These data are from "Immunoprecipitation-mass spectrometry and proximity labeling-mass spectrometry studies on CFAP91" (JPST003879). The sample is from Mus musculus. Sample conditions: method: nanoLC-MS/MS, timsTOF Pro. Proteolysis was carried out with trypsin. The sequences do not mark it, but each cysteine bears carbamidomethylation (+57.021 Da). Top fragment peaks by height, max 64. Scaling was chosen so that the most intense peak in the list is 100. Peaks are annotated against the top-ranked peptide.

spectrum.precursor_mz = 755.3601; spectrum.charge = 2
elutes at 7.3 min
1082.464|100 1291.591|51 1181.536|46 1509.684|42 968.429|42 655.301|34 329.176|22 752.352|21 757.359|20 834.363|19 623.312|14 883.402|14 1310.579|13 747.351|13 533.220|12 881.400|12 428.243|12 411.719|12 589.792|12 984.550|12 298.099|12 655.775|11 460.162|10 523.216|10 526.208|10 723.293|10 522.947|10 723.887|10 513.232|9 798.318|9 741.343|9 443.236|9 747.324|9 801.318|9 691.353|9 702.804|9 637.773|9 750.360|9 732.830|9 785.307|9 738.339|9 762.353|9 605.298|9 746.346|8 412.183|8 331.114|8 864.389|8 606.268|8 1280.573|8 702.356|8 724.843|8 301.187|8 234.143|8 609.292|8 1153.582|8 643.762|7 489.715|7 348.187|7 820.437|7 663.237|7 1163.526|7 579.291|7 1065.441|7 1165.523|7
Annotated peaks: [(234.143, "y2+"), (301.187, "a3+"), (329.176, "b3+"), (348.187, "y3+"), (428.243, "b4+"), (460.162, "NSEE internal"), (533.220, "y9-NH3++"), (605.298, "y5-H2O+"), (623.312, "y5+"), (655.301, "y11++"), (741.343, "b7-NH3+"), (746.346, "parent-H2O++"), (752.352, "y6+"), (881.400, "y7+"), (968.429, "y8+"), (1065.441, "y9-NH3+"), (1082.464, "y9+"), (1163.526, "y10-H2O+"), (1181.536, "y10+"), (1291.591, "y11-H2O+")]
First choice: SLQVNSEEFQNSK, probability 0.99
Modified residues: none | Chemical formula: C63H100N18O25 | Mass error: -3.3 ppm | Explained intensity: 49% | Backbone bonds with an ion: 9 of 12 | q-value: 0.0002 | Source protein: Coiled-coil domain containing 30 (Ccdc30, A0A571BEJ8) | Residues: 50-62 | Taxon: Mus musculus